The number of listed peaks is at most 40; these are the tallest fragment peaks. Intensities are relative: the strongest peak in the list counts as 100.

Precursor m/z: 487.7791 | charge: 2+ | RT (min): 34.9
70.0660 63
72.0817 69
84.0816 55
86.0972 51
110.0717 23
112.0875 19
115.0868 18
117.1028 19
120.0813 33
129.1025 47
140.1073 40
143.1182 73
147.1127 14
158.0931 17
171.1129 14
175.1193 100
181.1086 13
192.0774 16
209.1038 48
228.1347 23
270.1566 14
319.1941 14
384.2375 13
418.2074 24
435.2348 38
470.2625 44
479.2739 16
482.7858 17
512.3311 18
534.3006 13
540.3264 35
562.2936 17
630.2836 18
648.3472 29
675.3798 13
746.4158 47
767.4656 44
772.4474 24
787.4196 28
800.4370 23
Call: GIRNVPYR
Estimated probability: 99%
Formula: C43H71N15O11
Explained intensity: 54%
Bonds covered: 6 of 7
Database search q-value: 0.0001
Source protein: Large ribosomal subunit protein eL31 (RPL31, P62899)
Location: 76-83
Protein's organism: Homo sapiens
Precursor neutral mass: 973.544 Da
Matched peaks: y1 at 175.1193, y3 at 435.2348, y4 at 534.3006, y5 at 648.3472, b2 at 171.1129, b5 at 540.3264, b6(2+) at 319.1941, b7 at 800.4370, y1-NH3 at 158.0931, y3-NH3 at 418.2074, y6-NH3 at 787.4196, a2 at 143.1182, a5 at 512.3311, a7 at 772.4474, int IRN at 384.2375, imm(P) at 70.0660, imm(V) at 72.0817, imm(L/I) at 86.0972, imm(R-NH3) at 112.0875

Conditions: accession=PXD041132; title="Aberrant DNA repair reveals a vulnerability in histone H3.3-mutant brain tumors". The analysed material came from Homo sapiens. Experimental condition: strain: U2OS; material: cells (histone gel bands from total extract). The digesting enzyme was trypsin. Spectra were acquired by HCD fragmentation; the instrument was Q Exactive HF.